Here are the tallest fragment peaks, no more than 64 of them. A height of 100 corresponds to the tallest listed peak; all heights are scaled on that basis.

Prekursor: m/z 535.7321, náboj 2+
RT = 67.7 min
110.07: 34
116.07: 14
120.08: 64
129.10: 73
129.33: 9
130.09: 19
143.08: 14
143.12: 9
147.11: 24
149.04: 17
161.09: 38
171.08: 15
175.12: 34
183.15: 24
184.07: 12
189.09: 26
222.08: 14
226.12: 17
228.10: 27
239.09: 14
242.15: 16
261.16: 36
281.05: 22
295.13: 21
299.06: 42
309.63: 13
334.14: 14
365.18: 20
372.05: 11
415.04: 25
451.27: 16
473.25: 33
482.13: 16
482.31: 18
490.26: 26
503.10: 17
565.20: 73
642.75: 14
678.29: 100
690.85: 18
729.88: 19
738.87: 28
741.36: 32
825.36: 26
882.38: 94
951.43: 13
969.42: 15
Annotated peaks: 175.12 y1+ +R | 565.20 y4+ +C[Carboxymethyl]ND | 678.29 y5+ +L | 825.36 y6+ +F | 882.38 y7+ +G | 189.09 b2+ +TS | 171.08 b2-H2O+ | 228.10 b3-H2O+ | 161.09 a2+ | 120.08 F immonium
Best match: TSGFLC[Carboxymethyl]NDR
Certainty: very high
Chemical formula: C43H67N13O17S | Calculated mass: 1069.4499 Da | Precursor mass error: -0.2 ppm | Explained intensity: 39% | Protein match: Integrin beta-4 (Itgb4, A2A863) | Position in protein: 548-556 | Organism: Mus musculus | Precursor neutral mass: 1069.450 Da

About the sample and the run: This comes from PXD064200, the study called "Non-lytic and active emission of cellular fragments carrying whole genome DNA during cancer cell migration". Organism: Mus musculus. The protease used was trypsin. Data acquired on Orbitrap Fusion.